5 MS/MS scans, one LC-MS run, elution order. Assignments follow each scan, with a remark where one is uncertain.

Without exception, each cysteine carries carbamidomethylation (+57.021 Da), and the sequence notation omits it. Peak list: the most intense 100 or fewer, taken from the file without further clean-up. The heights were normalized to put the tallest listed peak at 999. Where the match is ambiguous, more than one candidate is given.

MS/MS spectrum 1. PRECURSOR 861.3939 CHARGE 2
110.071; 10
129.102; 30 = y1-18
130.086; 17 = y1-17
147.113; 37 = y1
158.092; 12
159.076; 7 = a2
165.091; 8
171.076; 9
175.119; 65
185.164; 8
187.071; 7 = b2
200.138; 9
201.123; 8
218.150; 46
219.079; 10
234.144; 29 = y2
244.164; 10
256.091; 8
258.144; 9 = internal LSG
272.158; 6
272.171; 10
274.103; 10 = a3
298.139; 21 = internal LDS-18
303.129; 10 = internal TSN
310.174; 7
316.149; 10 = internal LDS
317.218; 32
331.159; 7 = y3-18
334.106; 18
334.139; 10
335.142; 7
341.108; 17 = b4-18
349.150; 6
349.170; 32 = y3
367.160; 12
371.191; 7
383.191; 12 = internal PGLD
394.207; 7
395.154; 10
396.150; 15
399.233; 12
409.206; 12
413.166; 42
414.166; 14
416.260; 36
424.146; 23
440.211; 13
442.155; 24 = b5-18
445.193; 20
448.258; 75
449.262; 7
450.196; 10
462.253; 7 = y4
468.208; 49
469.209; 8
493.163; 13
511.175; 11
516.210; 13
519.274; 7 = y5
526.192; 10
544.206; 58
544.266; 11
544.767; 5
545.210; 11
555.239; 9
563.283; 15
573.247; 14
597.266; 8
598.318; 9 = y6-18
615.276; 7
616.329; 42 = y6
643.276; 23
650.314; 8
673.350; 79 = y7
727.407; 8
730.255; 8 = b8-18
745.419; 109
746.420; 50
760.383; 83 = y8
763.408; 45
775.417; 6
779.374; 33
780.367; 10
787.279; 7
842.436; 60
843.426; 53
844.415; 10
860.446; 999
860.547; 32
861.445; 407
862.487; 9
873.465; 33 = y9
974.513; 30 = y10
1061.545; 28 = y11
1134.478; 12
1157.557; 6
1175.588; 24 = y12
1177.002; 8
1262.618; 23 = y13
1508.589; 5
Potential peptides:
#1 EGN(deam)GTSNSTLSGPGLDSK, 0.99
Monoisotopic mass: 1720.7752 Da
Bond coverage: 14 of 17
Species: Homo sapiens
Measured neutral mass: 1720.773 Da

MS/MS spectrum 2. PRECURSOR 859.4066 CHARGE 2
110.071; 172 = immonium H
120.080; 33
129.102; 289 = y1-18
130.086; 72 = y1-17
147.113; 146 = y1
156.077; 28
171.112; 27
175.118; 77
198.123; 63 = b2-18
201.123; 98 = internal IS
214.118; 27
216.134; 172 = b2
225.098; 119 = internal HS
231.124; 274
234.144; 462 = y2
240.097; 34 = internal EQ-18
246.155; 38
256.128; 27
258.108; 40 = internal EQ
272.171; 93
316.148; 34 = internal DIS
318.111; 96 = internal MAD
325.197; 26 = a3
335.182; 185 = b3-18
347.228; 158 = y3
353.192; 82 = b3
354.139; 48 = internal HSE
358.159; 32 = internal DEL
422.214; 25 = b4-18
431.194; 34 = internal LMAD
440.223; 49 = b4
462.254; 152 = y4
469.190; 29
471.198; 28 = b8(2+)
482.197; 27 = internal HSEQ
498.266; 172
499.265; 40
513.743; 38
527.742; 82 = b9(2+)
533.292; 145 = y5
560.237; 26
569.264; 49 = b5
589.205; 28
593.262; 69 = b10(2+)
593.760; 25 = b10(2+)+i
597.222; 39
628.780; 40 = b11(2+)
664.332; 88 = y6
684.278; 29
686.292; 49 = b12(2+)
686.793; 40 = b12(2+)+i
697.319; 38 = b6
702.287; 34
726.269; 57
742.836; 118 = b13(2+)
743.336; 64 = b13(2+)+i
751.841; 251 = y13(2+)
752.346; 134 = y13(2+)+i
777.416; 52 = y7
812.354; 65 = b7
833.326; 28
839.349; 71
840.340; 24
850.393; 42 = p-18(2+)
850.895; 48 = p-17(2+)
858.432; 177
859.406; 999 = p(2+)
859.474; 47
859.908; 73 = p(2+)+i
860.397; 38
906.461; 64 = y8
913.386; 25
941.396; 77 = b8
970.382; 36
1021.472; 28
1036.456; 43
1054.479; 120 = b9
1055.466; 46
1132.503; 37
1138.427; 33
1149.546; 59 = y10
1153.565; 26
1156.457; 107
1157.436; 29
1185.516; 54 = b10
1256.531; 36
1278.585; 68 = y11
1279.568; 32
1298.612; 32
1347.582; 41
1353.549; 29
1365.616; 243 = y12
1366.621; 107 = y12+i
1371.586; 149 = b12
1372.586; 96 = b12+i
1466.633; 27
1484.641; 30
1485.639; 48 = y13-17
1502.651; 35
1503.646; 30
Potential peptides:
#1 SKHSEQDELMADISK, 0.75
#2 SKHSEQN(deam)ELMADISK, 0.10
The fragments do not clearly separate these candidates.
Measured neutral mass: 1716.799 Da

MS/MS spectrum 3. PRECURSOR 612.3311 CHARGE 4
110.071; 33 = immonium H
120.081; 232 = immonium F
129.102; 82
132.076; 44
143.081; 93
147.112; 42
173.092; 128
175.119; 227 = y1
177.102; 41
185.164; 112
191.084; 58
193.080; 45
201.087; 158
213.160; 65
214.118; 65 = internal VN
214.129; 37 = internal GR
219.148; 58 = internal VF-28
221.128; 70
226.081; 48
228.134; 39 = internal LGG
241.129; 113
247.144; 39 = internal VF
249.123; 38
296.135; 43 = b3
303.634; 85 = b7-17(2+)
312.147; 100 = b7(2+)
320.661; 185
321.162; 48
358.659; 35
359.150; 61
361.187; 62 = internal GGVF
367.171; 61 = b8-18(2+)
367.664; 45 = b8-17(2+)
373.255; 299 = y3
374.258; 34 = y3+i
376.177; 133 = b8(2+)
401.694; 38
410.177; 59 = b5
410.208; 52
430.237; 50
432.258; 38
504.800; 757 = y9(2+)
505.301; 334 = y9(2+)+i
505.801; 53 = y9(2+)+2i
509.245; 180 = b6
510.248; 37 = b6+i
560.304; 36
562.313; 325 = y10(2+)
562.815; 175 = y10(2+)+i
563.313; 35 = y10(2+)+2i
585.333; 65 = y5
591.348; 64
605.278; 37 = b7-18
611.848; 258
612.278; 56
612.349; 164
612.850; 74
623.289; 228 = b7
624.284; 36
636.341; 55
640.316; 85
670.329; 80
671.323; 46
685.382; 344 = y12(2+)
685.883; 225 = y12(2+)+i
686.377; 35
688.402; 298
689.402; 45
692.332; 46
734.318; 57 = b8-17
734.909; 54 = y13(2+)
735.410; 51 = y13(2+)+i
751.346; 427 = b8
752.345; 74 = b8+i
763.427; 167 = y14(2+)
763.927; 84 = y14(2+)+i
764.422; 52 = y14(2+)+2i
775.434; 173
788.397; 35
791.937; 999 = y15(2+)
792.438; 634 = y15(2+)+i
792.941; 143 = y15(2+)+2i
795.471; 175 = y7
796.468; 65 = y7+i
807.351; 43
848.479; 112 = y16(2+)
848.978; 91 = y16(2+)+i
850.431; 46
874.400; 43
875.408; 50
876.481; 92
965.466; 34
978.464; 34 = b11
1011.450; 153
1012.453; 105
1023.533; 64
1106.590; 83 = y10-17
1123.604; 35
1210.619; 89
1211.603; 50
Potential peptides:
#1 TGHGGVNQLGGVFVN(deam)GRPLPDVVR, 0.99
Monoisotopic mass: 2445.2877 Da
Bond coverage: 15 of 23
Species: Homo sapiens
Measured neutral mass: 2445.295 Da

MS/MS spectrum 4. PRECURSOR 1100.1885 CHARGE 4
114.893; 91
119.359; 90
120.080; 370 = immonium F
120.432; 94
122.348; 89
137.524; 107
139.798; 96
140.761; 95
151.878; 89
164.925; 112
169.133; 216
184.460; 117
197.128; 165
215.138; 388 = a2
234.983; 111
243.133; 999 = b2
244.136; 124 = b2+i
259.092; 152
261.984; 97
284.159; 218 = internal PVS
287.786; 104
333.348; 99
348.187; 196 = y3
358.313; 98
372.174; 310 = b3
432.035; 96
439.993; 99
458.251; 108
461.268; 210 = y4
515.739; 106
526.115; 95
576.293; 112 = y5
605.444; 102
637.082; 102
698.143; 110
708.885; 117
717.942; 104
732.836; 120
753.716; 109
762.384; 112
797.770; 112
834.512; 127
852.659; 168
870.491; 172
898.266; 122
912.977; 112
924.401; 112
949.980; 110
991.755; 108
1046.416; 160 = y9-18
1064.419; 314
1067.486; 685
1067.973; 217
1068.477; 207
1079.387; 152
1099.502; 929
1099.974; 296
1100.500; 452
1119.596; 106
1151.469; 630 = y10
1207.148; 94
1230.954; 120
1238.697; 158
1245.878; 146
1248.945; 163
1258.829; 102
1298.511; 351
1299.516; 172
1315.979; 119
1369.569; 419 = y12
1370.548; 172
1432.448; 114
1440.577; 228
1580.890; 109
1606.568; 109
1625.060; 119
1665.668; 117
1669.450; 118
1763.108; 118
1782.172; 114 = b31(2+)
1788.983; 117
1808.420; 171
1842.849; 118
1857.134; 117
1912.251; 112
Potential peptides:
#1 IEEPVSMEMDNHMSDKDESCYDNAEAAFSDDEEDLNSK via the M+1 peak, 0.60
#2 something else, 0.40
Measured neutral mass: 4396.725 Da (M+1 peak)

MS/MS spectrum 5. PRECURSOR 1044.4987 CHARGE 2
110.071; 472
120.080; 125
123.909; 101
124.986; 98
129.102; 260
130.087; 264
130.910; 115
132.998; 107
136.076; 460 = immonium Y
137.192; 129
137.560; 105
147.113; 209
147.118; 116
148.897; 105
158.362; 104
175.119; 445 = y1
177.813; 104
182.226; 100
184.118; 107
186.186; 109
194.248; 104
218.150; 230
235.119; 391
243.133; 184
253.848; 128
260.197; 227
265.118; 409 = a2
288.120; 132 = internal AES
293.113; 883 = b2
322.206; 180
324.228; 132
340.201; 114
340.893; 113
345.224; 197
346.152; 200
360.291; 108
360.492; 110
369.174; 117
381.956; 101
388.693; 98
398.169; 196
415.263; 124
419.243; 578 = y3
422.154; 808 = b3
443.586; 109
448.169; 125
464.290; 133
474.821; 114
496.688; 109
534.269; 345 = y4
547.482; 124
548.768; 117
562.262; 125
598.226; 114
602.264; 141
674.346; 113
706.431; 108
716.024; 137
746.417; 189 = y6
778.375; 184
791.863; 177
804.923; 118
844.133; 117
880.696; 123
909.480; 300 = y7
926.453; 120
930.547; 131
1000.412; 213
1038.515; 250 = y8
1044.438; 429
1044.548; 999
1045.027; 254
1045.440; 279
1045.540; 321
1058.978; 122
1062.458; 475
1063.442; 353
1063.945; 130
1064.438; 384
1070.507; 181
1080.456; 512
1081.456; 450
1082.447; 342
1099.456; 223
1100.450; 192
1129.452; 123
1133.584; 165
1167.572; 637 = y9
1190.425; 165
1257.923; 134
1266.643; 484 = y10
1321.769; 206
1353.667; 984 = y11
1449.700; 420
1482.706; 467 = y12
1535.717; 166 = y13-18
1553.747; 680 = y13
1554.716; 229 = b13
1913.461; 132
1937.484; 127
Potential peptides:
#1 YEELAESVEEYVLDMLR, 0.99
Monoisotopic mass: 2086.9769 Da
Bond coverage: 13 of 16
Species: Homo sapiens
Measured neutral mass: 2086.983 Da

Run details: The sample was prepared from Homo sapiens. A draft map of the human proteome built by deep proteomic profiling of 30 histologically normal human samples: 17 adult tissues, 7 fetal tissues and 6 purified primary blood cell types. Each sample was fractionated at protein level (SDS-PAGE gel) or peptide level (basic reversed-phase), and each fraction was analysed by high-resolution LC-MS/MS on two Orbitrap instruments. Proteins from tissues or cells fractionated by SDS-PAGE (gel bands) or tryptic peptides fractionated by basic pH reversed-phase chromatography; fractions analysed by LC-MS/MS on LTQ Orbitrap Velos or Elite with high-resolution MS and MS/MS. The sample: clinical group: histologically normal; time: adult; material: B cells; extract: basic reversed-phase peptide fractionation; method: basic reversed-phase fractionation, LTQ Orbitrap Elite; fraction: 17. Digestion protease: trypsin. The spectra were recorded with HCD fragmentation.